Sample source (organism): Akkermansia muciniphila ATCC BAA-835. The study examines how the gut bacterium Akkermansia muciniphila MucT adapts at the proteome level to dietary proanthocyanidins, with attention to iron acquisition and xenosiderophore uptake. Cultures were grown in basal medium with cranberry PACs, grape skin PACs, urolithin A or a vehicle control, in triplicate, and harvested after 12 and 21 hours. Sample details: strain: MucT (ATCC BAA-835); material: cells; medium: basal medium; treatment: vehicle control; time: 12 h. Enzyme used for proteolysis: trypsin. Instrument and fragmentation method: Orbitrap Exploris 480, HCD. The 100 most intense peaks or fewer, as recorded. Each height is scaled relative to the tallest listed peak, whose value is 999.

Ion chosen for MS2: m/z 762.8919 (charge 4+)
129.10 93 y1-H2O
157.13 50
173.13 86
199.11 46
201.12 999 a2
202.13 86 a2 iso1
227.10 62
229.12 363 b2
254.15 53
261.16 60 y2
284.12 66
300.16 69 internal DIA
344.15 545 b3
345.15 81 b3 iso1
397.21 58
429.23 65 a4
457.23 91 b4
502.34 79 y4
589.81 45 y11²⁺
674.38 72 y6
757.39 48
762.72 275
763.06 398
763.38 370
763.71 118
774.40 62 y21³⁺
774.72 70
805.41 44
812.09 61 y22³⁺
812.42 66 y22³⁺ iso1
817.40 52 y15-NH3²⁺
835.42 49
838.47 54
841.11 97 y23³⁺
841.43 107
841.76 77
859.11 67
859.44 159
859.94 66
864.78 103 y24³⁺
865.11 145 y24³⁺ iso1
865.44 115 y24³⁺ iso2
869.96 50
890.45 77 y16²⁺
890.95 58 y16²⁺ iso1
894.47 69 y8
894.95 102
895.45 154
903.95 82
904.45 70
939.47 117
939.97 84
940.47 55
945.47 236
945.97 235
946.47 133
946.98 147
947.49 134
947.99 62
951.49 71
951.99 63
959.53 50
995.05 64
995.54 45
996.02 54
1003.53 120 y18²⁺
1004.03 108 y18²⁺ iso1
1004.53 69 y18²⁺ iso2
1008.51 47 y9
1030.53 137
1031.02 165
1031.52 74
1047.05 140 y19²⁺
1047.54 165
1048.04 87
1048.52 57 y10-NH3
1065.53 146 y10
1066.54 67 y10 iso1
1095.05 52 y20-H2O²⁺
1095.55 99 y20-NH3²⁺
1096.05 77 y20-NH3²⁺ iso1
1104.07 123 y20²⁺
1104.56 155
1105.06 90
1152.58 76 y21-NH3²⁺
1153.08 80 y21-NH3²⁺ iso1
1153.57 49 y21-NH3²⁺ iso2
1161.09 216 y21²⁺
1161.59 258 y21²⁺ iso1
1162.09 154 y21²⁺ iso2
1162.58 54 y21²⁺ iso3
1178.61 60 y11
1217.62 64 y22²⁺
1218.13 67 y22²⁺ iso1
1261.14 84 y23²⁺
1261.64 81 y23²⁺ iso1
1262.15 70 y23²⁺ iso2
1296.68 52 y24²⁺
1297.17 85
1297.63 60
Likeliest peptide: DIDIASLNNSLIERGMQLGNGYGDLKNK
Estimated confidence: very high, 99%
Other candidates: none
Calculated mass: 3047.5346 Da | Precursor error: +1.3 ppm | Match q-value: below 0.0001 | Protein match: Alanine--glyoxylate transaminase (Amuc_0703, B2UQ05) | Neutral mass: 3047.538 Da